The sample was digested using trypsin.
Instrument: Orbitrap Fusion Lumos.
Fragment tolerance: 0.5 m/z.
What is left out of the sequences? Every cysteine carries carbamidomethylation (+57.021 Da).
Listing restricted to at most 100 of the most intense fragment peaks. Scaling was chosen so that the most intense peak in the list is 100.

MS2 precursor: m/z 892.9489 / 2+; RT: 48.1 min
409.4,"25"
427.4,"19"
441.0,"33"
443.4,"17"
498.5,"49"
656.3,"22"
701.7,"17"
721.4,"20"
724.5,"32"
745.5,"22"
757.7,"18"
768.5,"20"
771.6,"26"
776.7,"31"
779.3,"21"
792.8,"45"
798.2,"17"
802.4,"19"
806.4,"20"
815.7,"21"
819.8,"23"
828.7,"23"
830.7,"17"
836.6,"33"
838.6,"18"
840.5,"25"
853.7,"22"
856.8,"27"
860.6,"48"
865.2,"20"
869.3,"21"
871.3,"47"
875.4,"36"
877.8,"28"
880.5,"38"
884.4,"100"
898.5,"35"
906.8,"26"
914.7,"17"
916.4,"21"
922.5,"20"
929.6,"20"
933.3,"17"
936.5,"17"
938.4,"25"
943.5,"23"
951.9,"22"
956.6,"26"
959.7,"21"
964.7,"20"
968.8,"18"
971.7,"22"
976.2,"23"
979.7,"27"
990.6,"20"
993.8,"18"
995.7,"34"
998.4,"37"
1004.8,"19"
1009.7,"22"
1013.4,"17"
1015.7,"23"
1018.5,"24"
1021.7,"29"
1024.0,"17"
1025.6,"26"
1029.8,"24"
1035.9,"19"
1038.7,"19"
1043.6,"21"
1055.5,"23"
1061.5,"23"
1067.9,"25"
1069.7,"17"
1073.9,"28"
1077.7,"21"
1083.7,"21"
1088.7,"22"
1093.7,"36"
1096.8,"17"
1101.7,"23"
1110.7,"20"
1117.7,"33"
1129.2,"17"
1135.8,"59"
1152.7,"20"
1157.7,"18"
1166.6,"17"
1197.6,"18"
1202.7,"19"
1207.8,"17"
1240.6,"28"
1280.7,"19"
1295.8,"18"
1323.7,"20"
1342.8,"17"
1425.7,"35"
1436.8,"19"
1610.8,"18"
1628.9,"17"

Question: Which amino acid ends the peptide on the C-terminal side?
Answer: R, that is, arginine.

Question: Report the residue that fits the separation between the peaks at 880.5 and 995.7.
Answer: A gap of 115.2 fits aspartate (D), residue mass 115.0.

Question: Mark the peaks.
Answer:
y6+	724.5
y7+ +R	880.5
y7++	441.0
y8+ +D	995.7
y8++	498.5
y9+ +D	1110.7
y14++	836.6
b9+	1061.5
b11+ +YV	1323.7
b12+ +L	1436.8
b14+ +SS	1610.8
b9-H2O+	1043.6
parent-H2O++	884.4

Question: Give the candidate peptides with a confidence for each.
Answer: ITQGQFDDRYVLSSR
Probability correct: 99%

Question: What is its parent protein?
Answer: Creatine kinase S-type, mitochondrial (CKMT2, A0A6J0TID5), residues 150 to 164.

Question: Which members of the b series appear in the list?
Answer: b9, b11, b12 and b14.